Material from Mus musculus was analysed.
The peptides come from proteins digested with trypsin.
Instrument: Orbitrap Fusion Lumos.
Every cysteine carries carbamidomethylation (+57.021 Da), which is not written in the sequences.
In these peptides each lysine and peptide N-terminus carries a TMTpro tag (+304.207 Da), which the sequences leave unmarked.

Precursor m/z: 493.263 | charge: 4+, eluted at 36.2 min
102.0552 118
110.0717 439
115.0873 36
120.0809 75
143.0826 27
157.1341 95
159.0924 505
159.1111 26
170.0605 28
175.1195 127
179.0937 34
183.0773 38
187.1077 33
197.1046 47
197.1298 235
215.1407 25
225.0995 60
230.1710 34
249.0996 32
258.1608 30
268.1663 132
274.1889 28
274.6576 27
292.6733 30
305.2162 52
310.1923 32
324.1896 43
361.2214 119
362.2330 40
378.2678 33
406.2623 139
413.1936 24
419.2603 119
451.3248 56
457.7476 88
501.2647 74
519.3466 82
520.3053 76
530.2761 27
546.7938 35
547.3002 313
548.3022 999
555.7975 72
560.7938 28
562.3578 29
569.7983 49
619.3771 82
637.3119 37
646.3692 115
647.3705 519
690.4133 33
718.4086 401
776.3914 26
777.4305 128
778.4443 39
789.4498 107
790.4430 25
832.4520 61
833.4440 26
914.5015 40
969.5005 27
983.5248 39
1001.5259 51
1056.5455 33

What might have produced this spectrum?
{"TLEEHSHWVWSVR": "almost certain, 99%"}

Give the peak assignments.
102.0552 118 imm. E
110.0717 439 imm. H
115.0873 36 ?
120.0809 75 ?
143.0826 27 ?
157.1341 95 ?
159.0924 505 imm. W
159.1111 26 ?
170.0605 28 ?
175.1195 127 y1
179.0937 34 ?
183.0773 38 ?
187.1077 33 ?
197.1046 47 ?
197.1298 235 ?
215.1407 25 ?
225.0995 60 ?
230.1710 34 ?
249.0996 32 ?
258.1608 30 ?
268.1663 132 ?
274.1889 28 y2
274.6576 27 ?
292.6733 30 ?
305.2162 52 intact tag
310.1923 32 ?
324.1896 43 ?
361.2214 119 y3
362.2330 40 ?
378.2678 33 a1
406.2623 139 b1
413.1936 24 ?
419.2603 119 ?
451.3248 56 ?
457.7476 88 b5(2+)
501.2647 74 b6(2+)
519.3466 82 b2
520.3053 76 ?
530.2761 27 y4-NH3
546.7938 35 ?
547.3002 313 y4
548.3022 999 ?
555.7975 72 ?
560.7938 28 b7-H2O(2+)
562.3578 29 ?
569.7983 49 b7(2+)
619.3771 82 ?
637.3119 37 ?
646.3692 115 y5
647.3705 519 ?
690.4133 33 ?
718.4086 401 ?
776.3914 26 ?
777.4305 128 b4
778.4443 39 ?
789.4498 107 ?
790.4430 25 ?
832.4520 61 y6
833.4440 26 ?
914.5015 40 b5
969.5005 27 y7
983.5248 39 b6-H2O
1001.5259 51 b6
1056.5455 33 y8

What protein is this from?
EARP and GARP complex-interacting protein 1 (Eipr1, Q8K0G5), residues 267 to 279.

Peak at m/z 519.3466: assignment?
The peak at m/z 519.3466 comes from b2, that is, the first 2 residues (TL), charge 1+.